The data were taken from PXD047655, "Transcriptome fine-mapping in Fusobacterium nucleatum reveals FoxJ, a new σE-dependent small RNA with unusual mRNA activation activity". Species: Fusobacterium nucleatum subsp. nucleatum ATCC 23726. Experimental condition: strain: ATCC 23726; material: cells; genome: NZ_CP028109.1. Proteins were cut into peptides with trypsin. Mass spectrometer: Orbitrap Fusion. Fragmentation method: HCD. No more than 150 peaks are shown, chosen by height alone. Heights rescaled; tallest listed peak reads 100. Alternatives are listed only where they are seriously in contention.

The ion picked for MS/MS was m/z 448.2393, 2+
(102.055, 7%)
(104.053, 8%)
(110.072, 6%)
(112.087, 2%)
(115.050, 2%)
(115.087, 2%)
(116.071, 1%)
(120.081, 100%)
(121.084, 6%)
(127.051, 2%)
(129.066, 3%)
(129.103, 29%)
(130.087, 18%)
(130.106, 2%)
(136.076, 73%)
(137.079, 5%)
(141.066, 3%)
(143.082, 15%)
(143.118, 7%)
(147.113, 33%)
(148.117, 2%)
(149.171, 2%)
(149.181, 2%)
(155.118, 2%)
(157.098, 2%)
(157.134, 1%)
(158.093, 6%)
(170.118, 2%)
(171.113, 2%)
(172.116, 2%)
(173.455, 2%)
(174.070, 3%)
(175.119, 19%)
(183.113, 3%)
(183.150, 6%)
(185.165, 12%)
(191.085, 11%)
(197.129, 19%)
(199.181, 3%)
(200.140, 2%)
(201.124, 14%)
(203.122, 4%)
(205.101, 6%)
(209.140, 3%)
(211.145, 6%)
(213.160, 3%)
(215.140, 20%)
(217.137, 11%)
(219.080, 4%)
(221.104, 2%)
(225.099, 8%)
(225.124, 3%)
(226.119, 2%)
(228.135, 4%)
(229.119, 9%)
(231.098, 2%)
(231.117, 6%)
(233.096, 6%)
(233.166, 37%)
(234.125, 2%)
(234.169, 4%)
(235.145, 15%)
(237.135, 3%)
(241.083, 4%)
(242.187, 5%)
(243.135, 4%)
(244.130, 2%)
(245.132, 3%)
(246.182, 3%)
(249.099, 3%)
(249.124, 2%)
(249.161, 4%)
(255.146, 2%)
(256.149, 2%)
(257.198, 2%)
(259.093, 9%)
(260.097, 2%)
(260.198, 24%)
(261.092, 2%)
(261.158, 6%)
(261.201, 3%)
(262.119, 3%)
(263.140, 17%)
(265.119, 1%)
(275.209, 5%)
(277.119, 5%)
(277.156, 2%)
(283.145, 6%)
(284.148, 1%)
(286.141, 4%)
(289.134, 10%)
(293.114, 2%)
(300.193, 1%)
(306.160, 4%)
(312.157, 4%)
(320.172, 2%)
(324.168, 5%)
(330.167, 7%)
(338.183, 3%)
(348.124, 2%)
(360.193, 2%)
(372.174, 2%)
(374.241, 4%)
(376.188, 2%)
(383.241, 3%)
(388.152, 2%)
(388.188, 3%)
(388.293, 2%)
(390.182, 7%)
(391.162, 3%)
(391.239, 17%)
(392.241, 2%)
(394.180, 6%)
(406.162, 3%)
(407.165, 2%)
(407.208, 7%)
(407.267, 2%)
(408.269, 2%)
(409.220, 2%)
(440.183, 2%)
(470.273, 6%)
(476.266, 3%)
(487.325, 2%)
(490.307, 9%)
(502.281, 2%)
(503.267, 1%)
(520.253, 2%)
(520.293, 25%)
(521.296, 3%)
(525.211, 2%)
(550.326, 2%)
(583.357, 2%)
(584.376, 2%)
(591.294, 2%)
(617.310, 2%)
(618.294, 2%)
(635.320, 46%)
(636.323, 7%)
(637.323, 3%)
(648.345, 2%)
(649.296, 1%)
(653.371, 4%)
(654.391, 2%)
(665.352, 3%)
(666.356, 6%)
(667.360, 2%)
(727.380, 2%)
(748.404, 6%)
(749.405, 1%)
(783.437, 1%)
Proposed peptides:
1. FIDITMR - 0.99
PTMs: none | Calculated monoisotopic mass: 894.4633 Da | Precursor mass error: +0.8 ppm | Explained intensity: 33% | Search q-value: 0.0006 | Organism: Fusobacterium nucleatum | Order not fixed by the main ion series: none
Peaks accounted for: 104.053 immonium M, 112.087 immonium R-NH3, 120.081 immonium F, 121.084 immonium F isotope, 158.093 y1-NH3, 175.119 y1, 233.166 a2, 234.169 a2 isotope, 261.158 b2, 289.134 y2-NH3, 306.160 y2, 312.157 int DIT-H2O, 330.167 int DIT, 376.188 b3, 390.182 y3-NH3, 407.208 y3, 502.281 y4-H2O, 503.267 y4-NH3, 520.293 y4, 521.296 y4 isotope, 617.310 y5-H2O, 618.294 y5-NH3, 635.320 y5, 636.323 y5 isotope, 637.323 y5 2nd isotope, 748.404 y6, 749.405 y6 isotope